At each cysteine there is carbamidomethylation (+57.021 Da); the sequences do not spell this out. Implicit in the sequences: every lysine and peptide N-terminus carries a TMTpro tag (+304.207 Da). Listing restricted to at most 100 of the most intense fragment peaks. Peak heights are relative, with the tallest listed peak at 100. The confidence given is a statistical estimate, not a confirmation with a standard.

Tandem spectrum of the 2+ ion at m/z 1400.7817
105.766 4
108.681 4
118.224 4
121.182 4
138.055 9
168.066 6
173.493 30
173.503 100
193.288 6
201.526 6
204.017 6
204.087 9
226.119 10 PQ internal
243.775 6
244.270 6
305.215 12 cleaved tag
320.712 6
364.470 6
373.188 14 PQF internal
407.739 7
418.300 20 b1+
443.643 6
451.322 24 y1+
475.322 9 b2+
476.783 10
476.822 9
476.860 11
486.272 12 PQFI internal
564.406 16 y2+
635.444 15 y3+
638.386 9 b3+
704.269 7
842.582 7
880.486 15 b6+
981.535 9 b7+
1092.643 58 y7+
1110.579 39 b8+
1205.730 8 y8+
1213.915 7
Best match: LGYAGNTEPQFIIPSCIAIK
Conf.: high
Calculated mass: 2799.5490 Da | Error: -0.1 ppm | Explained intensity: 50% | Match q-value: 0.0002 | Source protein: Actin-related protein 3 (Actr3, Q99JY9) | Taxon: Mus musculus | Order taken from the database: A4-N6, P9-I12, P14-I17

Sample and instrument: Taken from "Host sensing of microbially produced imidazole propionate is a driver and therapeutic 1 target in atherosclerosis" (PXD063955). The biological material was derived from Mus musculus. Proteolysis: trypsin. The measurements used Orbitrap Fusion as the mass spectrometer and HCD for fragmentation.